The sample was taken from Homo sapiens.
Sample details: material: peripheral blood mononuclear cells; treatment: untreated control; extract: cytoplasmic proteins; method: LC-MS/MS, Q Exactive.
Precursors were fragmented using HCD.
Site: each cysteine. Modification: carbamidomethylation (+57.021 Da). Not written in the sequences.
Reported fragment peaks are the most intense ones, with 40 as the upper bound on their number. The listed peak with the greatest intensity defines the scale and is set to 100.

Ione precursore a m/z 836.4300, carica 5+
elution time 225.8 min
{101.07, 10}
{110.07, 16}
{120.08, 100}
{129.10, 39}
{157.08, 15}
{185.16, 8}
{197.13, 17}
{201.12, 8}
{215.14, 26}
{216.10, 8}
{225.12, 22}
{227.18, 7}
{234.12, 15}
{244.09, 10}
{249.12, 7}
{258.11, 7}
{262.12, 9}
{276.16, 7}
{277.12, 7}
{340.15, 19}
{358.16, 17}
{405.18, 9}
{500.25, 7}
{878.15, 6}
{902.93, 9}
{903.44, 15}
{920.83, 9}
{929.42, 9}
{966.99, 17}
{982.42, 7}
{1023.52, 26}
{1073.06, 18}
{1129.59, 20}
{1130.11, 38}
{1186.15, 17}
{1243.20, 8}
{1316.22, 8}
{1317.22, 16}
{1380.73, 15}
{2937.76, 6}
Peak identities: imm. Q = 101.07; imm. H = 110.07; imm. F = 120.08; a2 = 215.14; int. NT = 216.10; b2-H2O = 225.12; int. LI = 227.18; int. DGA = 244.09; int. EF-CO = 249.12; int. QE = 258.11; y2 = 276.16; int. EF = 277.12; b3-H2O = 340.15; b3 = 358.16; int. FQE = 405.18; y4 = 500.25; y16²⁺ = 902.93; y16²⁺ isotope = 903.44; y24³⁺ = 920.83; b9 = 929.42; y17²⁺ = 966.99; y8 = 982.42; y18²⁺ = 1023.52; y19²⁺ = 1073.06; y20²⁺ = 1129.59; y21²⁺ = 1186.15; y23²⁺ = 1316.22; y24²⁺ = 1380.73
Match: ELDINTDGAVN(+0.98)FQEFLILVIKMGVAAHKKSHEESHKE (prob. 0.45); else ELDINTDGAVNFQ(+0.98)EFLILVIKMGVAAHKKSHEESHKE (prob. 0.25); else ELDINTDGAVNFQEFLILVIKMGVAAHKKSHEESHKE with an M+1 precursor (prob. 0.15); else other (prob. 0.15)
Protein: Protein S100-A8 (S100A8, P05109)
Residues: 57-93
Organism: Homo sapiens
Observed mass: 4177.114 Da